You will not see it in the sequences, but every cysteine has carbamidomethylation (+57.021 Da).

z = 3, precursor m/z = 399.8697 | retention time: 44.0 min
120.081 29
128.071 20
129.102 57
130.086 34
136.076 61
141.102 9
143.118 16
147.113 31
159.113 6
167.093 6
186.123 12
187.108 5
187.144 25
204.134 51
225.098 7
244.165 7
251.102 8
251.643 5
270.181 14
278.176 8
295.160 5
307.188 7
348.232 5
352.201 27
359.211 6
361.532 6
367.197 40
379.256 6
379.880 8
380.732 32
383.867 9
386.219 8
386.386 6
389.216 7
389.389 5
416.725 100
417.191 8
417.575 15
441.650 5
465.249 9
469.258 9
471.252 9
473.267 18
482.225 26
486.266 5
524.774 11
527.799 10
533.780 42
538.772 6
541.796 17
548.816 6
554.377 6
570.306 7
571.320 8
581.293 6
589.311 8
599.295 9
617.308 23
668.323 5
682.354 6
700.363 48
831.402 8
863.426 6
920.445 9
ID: MERLSVDYGK
Conf.: near certain
Modifications: none | Molecular formula: C51H84N14O17S | Precursor error: +1.1 ppm | Intensity explained: 44% | Backbone bonds with an ion: 9 of 9 | Precursor neutral mass: 1196.587 Da | Residues whose order the peaks leave open: none
Peak annotations:
ion	m/z
y1-H2O	129.102
y1-NH3	130.086
imm(Y)	136.076
y1	147.113
y2-H2O	186.123
y2-NH3	187.108
y2	204.134
y3	367.197
b3	417.191
y8^2	469.258
y4	482.225
int. ERLS	486.266
y9-H2O^2	524.774
y9^2	533.780
y5	581.293
a5	589.311
b5-H2O	599.295
b5	617.308
y6	668.323
b7	831.402

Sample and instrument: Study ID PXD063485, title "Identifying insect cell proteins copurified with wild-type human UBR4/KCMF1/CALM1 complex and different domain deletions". Sampled organism(s): Trichoplusia ni. Sample details: strain: High Five cells; material: purified recombinant human UBR4/KCMF1/CALM1 complex with copurified insect proteins; extract: HisTrap affinity and size-exclusion purification. enzyme=trypsin. Tandem mass spectra were obtained on Orbitrap Exploris 480 by means of HCD fragmentation.